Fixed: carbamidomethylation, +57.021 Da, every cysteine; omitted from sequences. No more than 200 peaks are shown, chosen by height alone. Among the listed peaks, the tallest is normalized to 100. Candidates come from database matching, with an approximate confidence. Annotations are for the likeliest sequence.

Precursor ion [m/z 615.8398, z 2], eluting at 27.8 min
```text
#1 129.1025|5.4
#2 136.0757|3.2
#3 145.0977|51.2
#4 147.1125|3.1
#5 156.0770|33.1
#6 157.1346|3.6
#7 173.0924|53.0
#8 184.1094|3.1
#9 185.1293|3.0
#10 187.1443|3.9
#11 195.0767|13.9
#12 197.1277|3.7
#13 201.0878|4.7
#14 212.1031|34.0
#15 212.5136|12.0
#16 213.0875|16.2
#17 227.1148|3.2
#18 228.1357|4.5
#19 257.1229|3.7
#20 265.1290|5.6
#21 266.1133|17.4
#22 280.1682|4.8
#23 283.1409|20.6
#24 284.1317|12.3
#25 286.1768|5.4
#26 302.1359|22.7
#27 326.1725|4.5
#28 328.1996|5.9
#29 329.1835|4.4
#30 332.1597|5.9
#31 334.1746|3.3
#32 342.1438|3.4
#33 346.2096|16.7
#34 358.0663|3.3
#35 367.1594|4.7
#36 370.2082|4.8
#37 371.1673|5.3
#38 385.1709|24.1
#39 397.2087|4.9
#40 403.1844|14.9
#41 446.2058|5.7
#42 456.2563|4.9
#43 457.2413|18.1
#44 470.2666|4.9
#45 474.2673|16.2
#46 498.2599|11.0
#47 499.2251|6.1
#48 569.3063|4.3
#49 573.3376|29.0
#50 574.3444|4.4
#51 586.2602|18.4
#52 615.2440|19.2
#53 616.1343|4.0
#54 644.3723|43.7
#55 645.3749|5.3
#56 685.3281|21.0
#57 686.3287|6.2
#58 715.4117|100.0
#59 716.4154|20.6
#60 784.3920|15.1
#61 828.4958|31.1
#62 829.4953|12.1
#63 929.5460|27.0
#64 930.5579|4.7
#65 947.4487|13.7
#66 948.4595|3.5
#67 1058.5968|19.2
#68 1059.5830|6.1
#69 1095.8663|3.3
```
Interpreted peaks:
715.4117	y7
173.0924	b2
145.0977	a2
644.3723	y6
828.4958	y8
573.3376	y5
929.5460	y9
385.1709	b4-H2O
302.1359	b3
716.4154	y7 isotope
1058.5968	y10
457.2413	y4-NH3
346.2096	y3
474.2673	y4
403.1844	b4
829.4953	y8 isotope
498.2599	b5-H2O
328.1996	y3-H2O
129.1025	y1-H2O
286.1768	int. TIA
645.3749	y6 isotope
456.2563	y4-H2O
370.2082	int. AAVQ
201.0878	int. AE
228.1357	int. VQ
329.1835	y3-NH3
574.3444	y5 isotope
257.1229	int. QQ
157.1346	int. IA-CO
147.1125	y1
185.1293	int. IA
First choice: TAETIAAVQQAK (almost certain, 99%)
Formula: C52H91N15O19; Monoisotopic mass: 1229.6616 Da; Precursor mass error: +2.8 ppm; Bonds covered: 9 of 11; Source protein: Kinesin (BruAb1_1029, Q57DA5); Residues: 1091-1102; Measured neutral mass: 1229.665 Da; Residues the ladder does not order: T1-A2, Q10-A11

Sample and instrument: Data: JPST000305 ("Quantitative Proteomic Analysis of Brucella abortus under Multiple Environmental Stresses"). Taxon: Brucella abortus. Proteolysis: trypsin. The peptides were measured on Q Exactive.